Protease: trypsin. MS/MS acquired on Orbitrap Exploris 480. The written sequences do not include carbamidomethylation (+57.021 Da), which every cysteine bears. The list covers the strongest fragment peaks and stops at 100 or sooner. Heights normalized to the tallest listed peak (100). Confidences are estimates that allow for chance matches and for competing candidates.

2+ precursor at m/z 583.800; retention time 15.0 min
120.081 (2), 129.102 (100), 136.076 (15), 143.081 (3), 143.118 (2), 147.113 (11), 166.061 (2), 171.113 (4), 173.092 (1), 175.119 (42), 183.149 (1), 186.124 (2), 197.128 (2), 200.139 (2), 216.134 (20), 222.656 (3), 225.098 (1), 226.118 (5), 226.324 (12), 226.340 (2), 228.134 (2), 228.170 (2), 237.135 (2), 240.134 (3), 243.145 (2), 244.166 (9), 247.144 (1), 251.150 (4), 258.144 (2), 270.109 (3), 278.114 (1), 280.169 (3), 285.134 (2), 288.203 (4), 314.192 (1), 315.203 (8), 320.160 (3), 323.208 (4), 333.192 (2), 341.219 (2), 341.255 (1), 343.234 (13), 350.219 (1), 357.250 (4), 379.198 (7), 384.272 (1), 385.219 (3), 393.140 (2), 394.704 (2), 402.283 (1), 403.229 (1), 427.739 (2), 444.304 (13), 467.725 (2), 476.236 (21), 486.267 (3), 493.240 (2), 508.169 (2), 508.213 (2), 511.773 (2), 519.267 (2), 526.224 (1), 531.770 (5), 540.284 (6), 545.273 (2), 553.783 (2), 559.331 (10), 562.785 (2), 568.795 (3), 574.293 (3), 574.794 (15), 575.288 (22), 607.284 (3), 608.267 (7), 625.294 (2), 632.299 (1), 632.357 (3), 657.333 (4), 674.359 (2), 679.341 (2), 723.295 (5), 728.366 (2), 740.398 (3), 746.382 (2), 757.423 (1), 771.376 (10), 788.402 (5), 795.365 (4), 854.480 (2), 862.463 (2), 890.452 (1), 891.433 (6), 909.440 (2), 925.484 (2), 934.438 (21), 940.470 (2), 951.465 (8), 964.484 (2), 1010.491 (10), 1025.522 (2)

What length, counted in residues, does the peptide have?
Residue count: 9.

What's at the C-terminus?
Arginine (R)

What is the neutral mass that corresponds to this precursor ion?
1165.585 Da, calculated as (m/z − 1.00728) × 2.

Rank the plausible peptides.
SKYNDDIRR
Match confidence: confident

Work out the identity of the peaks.
* 175.12 = y1 +R
* 444.30 = y3 +IR
* 559.33 = y4 +D
* 280.17 = y4 2+
* 674.36 = y5 +D
* 788.40 = y6 +N
* 394.70 = y6 2+
* 951.47 = y7 +Y
* 476.24 = y7 2+
* 540.28 = y8 2+ +K
* 216.13 = b2 +SK
* 379.20 = b3 +Y
* 493.24 = b4 +N
* 608.27 = b5 +D
* 723.30 = b6 +D
* 314.19 = y2-NH3
* 657.33 = y5-NH3
* 771.38 = y6-NH3
* 934.44 = y7-NH3
* 467.73 = y7-NH3 2+
* 531.77 = y8-NH3 2+
* 574.79 = precursor-H2O 2+
* 575.29 = precursor-NH3 2+
* 278.11 = int YN
* 385.22 = int DIR
* 393.14 = int YND
* 508.17 = int YNDD
* 136.08 = immonium Y

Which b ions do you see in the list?
b2, b3, b4, b5 and b6.

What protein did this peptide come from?
Mitochondrial fission 1 protein (Fis1, P84817), residues 45 to 53.

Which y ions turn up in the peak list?
y1, y3, y4, y5, y6, y7 and y8.

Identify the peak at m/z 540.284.
The ion observed at m/z 540.284 is y8 2+. It represents the last 8 residues (KYNDDIRR), charge 2+.